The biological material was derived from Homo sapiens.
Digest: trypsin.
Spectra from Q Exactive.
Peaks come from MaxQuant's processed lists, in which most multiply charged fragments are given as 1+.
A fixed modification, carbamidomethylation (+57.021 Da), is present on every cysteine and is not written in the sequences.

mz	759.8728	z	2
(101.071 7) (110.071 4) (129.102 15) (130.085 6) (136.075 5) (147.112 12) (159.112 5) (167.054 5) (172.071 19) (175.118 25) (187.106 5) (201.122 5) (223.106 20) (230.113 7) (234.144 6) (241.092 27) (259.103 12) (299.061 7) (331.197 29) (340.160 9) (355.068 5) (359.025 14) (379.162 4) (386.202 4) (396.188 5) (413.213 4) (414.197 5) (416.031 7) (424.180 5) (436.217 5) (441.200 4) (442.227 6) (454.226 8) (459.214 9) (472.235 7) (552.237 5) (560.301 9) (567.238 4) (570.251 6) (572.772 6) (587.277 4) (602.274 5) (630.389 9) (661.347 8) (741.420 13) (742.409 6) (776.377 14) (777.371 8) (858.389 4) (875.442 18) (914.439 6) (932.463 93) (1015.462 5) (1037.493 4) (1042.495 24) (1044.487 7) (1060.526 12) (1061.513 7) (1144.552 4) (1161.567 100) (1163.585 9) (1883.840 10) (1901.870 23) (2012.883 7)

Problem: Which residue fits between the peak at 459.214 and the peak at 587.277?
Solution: Gap of 128.063 observed, consistent with residue mass 128.059 for glutamine (Q).

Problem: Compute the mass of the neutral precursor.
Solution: With 1.00728 as the proton mass, (m/z − 1.00728) × 2 = 1517.731 Da.

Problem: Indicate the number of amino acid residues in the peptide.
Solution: Residue count: 15.

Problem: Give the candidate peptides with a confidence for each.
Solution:
1) GNSVTQGVDTTQPSK: 99%

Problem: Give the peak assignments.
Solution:
y1 147.112
y2 234.144
y3 331.197
y5 560.301
y6 661.347
y7 776.377
y8 875.442
y9 932.463
y10 1060.526
y11 1161.567
b2 172.071
b3 259.103
b5 459.214
b6 587.277
b9 858.389
y1-H2O 129.102
y1-NH3 130.085
y4-NH3 442.227
y9-H2O 914.439
y10-H2O 1042.495
y11-NH3 1144.552
y11-NH3++ 572.772
b3-H2O 241.092
b4-H2O 340.160
b5-H2O 441.200
b6-NH3 570.251
internal SV-CO 159.112
internal SV 187.106
internal VT 201.122
internal TQ 230.113
internal VTQG 386.202
internal TQPS 414.197
imm. Q 101.071

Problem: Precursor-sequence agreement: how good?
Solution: The calculated m/z is 759.8734, so the error is -0.7 ppm.

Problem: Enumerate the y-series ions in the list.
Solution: y1, y2, y3, y5, y6, y7, y8, y9, y10 and y11.